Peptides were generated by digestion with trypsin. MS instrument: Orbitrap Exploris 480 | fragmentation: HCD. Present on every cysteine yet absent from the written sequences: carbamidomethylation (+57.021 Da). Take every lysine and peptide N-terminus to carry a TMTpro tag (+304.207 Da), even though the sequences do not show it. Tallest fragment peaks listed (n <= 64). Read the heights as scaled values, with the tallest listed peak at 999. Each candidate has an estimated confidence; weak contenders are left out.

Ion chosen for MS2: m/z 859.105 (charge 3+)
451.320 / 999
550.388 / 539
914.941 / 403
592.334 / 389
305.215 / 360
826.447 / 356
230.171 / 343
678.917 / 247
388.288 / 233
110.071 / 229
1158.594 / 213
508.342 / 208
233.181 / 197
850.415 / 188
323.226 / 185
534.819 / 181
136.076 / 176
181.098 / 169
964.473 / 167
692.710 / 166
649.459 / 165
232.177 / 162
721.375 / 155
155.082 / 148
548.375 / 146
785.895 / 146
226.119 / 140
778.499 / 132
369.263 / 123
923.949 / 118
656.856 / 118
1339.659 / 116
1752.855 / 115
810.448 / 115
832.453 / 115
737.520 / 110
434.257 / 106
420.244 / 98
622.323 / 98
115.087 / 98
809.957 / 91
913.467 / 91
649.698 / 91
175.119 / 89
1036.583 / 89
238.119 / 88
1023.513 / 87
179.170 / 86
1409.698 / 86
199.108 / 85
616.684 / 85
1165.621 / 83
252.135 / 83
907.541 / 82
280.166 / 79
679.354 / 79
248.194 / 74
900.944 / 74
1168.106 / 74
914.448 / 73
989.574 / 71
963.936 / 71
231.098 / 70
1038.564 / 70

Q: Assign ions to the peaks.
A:
451.320,y1
550.388,y2
649.459,y3
778.499,y4
907.541,y5
1036.583,y6
1165.621,y7
1409.698,y9
737.520,b1
369.263,b1++
963.936,b10++
534.819,b4-H3PO4++
592.334,b5-H3PO4++
656.856,b6-H3PO4++
721.375,b7-H3PO4++
785.895,b8-H3PO4++
850.415,b9-H3PO4++
914.941,b10-H3PO4++
964.473,b11-H3PO4++
826.447,precursor-H3PO4+++
305.215,cleaved tag

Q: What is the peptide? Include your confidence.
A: KFS[Phospho]DDEEEEEVVK
Confidence: very strong

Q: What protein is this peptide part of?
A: Protein PRRC2B (PRRC2B, Q5JSZ5), residues 386 to 398.

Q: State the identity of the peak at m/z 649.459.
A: The identity of the m/z 649.459 peak is y3: the last 3 residues (VVK), charge 1+.

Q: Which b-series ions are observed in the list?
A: b1 and b10.